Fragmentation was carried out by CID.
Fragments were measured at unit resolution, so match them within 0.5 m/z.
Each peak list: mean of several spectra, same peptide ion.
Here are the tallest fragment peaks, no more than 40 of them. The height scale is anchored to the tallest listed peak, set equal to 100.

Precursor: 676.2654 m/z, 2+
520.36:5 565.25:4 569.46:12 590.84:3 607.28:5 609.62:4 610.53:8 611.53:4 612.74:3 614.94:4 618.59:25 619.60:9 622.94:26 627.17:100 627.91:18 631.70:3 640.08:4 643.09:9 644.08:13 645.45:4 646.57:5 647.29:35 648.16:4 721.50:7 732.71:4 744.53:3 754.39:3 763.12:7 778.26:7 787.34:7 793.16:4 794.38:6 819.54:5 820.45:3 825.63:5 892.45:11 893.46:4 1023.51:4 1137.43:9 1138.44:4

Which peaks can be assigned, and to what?
ion	m/z
y5-H3PO4	565.25
y9++	569.46
prec-H3PO4++	627.17
y5-H2O	645.45
y6	778.26
y7-H3PO4	794.38
y7	892.45
y7 M+1	893.46
y8	1023.51
y9	1137.43
y9 M+1	1138.44

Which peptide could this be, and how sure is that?
LTNMNDS[Phospho]YDAK - firm

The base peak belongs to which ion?
The ion prec-H3PO4++ gives the peak at m/z 627.17; it corresponds to the whole peptide after loss of phosphoric acid.

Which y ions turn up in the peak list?
y6, y7, y8 and y9.